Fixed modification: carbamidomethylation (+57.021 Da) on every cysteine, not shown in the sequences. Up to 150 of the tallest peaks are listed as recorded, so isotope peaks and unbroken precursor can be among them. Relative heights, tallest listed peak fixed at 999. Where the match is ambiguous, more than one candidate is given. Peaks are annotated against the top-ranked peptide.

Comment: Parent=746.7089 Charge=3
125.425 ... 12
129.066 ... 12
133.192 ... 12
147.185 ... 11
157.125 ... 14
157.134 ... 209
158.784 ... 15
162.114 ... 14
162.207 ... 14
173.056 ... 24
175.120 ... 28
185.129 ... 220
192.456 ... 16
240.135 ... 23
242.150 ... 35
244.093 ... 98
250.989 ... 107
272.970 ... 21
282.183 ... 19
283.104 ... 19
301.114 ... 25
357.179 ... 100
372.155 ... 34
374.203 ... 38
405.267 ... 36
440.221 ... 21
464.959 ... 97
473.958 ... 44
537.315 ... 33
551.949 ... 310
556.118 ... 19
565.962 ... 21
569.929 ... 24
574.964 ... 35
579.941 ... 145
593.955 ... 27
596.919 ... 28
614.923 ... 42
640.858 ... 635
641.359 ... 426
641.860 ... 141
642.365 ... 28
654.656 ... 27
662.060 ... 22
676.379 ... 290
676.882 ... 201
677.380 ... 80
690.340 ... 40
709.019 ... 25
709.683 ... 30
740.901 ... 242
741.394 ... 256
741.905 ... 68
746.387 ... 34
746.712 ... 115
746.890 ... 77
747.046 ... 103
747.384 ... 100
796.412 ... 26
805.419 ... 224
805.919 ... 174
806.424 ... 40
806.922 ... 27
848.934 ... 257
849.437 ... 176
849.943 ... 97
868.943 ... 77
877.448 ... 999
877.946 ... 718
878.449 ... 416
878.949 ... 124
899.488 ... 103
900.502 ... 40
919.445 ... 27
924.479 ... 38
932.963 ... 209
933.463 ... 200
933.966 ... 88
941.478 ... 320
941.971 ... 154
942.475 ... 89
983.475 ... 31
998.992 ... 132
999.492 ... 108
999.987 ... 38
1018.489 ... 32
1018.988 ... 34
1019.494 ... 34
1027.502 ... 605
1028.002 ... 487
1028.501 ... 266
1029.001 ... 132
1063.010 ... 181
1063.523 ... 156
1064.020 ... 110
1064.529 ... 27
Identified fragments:
175.120,y1
899.488,y9
640.858,y12^2+
676.379,y13^2+
740.901,y14^2+
805.419,y15^2+
848.934,y16^2+
877.448,y17^2+
941.478,y18^2+
998.992,y19^2+
1027.502,y20^2+
1063.010,y21^2+
709.019,y21^3+
185.129,b2
242.150,b3
357.179,b4
796.412,y15-H2O^2+
868.943,y17-NH3^2+
932.963,y18-NH3^2+
1018.489,y20-H2O^2+
157.134,a2
746.712,p^3+
129.066,int AG
173.056,int GD
244.093,int DQ
301.114,int GDQ
372.155,int AGDQ
641.359,y12^2+ M+1
641.860,y12^2+ M+2
642.365,y12^2+ M+3
676.882,y13^2+ M+1
677.380,y13^2+ M+2
747.046,p^3+ M+1
747.384,p^3+ M+2
805.919,y15^2+ M+1
806.424,y15^2+ M+2
806.922,y15^2+ M+3
849.437,y16^2+ M+1
849.943,y16^2+ M+2
877.946,y17^2+ M+1
878.449,y17^2+ M+2
878.949,y17^2+ M+3
933.463,y18-NH3^2+ M+1
933.966,y18-NH3^2+ M+2
999.492,y19^2+ M+1
999.987,y19^2+ M+2
1018.988,y20-H2O^2+ M+1
1019.494,y20-H2O^2+ M+2
1028.002,y20^2+ M+1
1028.501,y20^2+ M+2
1029.001,y20^2+ M+3
Potential peptides:
#1 LAGDQGSEEAPQRPPASSATLR (very strong, 99%)
Mods: none; Elemental formula: C92H152N30O35; Theoretical neutral mass: 2237.1036 Da; Error: +0.6 ppm; Backbone bonds with an ion: 12 of 21; From protein: Protocadherin-12 (PCDH12, Q9NPG4); Organism: Homo sapiens; Observed mass: 2237.105 Da; Order not shown by the fragments: P11-R13, P14-L21

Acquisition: Species of origin: Homo sapiens. Enzyme used for proteolysis: trypsin. Fragmentation type: HCD.